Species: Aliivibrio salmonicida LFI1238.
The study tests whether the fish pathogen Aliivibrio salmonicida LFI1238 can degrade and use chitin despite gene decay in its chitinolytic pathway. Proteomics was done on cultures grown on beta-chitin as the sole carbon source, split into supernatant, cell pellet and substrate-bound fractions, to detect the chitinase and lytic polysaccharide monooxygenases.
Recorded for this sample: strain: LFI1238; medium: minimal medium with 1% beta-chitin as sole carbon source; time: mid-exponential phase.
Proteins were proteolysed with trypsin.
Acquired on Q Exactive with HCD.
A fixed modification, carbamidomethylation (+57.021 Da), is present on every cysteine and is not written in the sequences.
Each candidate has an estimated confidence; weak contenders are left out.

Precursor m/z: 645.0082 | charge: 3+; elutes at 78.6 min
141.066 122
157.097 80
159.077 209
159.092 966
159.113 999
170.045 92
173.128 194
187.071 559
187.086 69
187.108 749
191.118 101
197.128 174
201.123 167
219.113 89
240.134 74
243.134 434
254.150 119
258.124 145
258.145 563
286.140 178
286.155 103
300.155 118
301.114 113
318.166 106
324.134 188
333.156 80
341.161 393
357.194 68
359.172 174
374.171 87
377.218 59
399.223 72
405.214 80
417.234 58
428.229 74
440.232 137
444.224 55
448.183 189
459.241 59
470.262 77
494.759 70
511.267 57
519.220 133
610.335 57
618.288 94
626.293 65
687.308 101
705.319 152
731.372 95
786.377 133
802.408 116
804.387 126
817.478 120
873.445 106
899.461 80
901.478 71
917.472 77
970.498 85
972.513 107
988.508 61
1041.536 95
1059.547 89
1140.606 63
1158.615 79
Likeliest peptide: SVAFGQDVLAAVWATVGEL
Confidence in the match: 99%
Modifications: none
Formula: C89H137N21O27
Calculated monoisotopic mass: 1931.9993 Da
Matched intensity: 79%
Taxon: Aliivibrio salmonicida
Order taken from the database: S1-V2, G5-D7, W13-T15, G17-L19
Assignments:
ion	m/z
int VG	157.097
int GE-CO	159.077
Imm-W	159.092
a2	159.113
int TV-CO	173.128
int GE	187.071
b2	187.108
int AF-CO	191.118
int TV	201.123
int AF	219.113
b3-H2O	240.134
y2-H2O	243.134
int WA	258.124
b3	258.145
int VGE	286.140
int VW	286.155
y3-H2O	300.155
int GQD	301.114
y3	318.166
int FGQ	333.156
int WAT-H2O	341.161
int AVW	357.194
int WAT	359.172
a4	377.218
y4-H2O	399.223
b4	405.214
y4	417.234
int AAVW	428.229
b5-H2O	444.224
int FGQD	448.183
b7-H2O	687.308
b7	705.319
b8-H2O	786.377
b8	804.387
b9-H2O	899.461
b9	917.472
b10-H2O	970.498
b10	988.508
b11-H2O	1041.536
b11	1059.547
b12-H2O	1140.606
b12	1158.615